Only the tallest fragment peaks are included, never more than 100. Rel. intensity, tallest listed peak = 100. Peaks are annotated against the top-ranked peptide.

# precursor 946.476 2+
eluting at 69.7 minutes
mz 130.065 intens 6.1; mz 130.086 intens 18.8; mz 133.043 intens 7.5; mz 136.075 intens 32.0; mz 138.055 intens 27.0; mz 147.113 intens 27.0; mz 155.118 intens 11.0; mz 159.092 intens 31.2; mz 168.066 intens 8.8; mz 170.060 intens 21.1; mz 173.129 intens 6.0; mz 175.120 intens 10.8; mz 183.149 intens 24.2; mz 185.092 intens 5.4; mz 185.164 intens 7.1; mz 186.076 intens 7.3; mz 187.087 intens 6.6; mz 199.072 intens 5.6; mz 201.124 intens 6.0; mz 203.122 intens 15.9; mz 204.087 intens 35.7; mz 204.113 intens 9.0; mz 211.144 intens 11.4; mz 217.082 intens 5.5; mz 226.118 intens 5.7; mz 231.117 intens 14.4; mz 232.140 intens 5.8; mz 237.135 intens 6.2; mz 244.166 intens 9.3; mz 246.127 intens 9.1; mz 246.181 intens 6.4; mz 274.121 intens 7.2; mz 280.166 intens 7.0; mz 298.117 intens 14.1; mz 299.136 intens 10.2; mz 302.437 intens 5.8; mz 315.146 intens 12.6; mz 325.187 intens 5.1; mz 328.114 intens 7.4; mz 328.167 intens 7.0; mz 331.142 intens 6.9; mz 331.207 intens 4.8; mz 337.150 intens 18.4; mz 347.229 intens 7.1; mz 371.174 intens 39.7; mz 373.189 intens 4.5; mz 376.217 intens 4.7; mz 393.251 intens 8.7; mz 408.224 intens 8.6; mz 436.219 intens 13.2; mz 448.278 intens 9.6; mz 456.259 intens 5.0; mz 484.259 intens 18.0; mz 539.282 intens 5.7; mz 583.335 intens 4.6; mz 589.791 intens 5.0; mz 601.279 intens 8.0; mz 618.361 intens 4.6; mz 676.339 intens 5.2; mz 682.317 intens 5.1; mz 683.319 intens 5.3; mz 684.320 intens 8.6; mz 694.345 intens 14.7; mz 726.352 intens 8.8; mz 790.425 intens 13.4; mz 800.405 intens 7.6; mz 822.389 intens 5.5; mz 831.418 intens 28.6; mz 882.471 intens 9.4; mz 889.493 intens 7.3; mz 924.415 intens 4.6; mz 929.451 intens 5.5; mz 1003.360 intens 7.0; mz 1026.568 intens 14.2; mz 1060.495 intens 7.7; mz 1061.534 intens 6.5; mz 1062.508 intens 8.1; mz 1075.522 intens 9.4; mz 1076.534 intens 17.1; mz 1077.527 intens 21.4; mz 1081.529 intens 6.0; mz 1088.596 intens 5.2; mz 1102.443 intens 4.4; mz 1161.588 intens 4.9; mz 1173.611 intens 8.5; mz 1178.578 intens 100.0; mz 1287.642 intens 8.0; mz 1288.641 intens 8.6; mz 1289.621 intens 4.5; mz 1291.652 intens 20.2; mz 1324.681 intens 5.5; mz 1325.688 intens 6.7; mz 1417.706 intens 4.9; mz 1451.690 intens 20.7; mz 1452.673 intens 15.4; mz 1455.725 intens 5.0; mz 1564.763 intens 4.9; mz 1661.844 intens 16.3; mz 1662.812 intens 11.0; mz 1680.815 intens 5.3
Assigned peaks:
| m/z | ion |
|---|---|
| 175.12 | y1 +R |
| 232.14 | y2 +G |
| 331.21 | y3 +V |
| 694.35 | y6 +YAE |
| 1081.53 | y9 +SK(cm)N |
| 1178.58 | y10 +P |
| 589.79 | y10²⁺ |
| 1291.65 | y11 +L |
| 1451.69 | y12 +C(cam) |
| 726.35 | y12²⁺ |
| 1564.76 | y13 +I |
| 1661.84 | y14 +P |
| 831.42 | y14²⁺ |
| 231.12 | b2 +VM |
| 328.17 | b3 +P |
| 601.28 | b5 +IC(cam) |
| 676.34 | y6-H2O |
| 822.39 | b14-NH3²⁺ |
| 203.12 | a2 |
| 371.17 | PIC(cam) internal |
| 484.26 | PIC(cam)L internal |
| 133.04 | C(cam) immonium |
| 136.08 | Y immonium |
Possible peptides:
- VMPIC(cam)LPSK(cm)NYAEVGR, 70%
Measured neutral mass: 1890.937 Da

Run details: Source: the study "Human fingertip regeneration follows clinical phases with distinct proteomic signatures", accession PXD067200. Sample organism: Homo sapiens. Recorded for this sample: material: wound fluid; clinical group: fingertip amputation wound; treatment: silicone finger cap. Enzymatic digestion was performed using trypsin. Data acquired on Q Exactive HF.